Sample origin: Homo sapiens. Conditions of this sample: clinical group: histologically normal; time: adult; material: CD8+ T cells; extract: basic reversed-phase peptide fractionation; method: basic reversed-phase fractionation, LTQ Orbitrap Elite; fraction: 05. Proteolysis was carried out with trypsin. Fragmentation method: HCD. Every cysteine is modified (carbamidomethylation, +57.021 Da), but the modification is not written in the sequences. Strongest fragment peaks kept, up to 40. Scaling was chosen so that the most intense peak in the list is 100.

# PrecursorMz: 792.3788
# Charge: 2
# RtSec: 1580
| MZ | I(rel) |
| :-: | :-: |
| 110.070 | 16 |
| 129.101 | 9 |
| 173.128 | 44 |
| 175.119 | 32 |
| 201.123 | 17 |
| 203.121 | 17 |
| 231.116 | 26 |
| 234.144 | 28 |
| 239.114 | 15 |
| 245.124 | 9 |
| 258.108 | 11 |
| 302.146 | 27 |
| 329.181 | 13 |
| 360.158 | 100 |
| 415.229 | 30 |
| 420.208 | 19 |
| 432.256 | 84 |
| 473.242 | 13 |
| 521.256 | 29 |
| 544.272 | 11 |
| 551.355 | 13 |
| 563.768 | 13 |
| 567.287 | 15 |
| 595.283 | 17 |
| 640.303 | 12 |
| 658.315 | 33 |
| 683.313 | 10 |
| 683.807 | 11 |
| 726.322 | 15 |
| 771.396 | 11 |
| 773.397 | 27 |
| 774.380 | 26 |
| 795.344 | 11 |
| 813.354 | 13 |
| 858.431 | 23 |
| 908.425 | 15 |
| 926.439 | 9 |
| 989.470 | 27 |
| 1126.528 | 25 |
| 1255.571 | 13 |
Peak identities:
110.070 → imm H
129.101 → y(1)-H2O
173.128 → a(2)
201.123 → b(2)
234.144 → y(2)
239.114 → internal HT
258.108 → internal QE
329.181 → b(3)
420.208 → y(4)
521.256 → y(5)
563.768 → y(10)(2+)
567.287 → a(5)
595.283 → b(5)
640.303 → y(6)-H2O
658.315 → y(6)
683.313 → y(12)-H2O(2+)
683.807 → y(12)-NH3(2+)
726.322 → b(6)
771.396 → y(7)
795.344 → b(7)-H2O
813.354 → b(7)
858.431 → y(8)
908.425 → b(8)-H2O
926.439 → b(8)
989.470 → y(9)
1126.528 → y(10)
1255.571 → y(11)
Top hit: SLQEHMSIHTGESK 0.99
Theoretical neutral mass: 1582.7410 Da
Error: +1.3 ppm
Share of listed intensity explained: 53%
Backbone bonds with an ion: 10 of 13
Organism: Homo sapiens
Order not shown by the fragments: S1-L2, G11-E12, S13-K14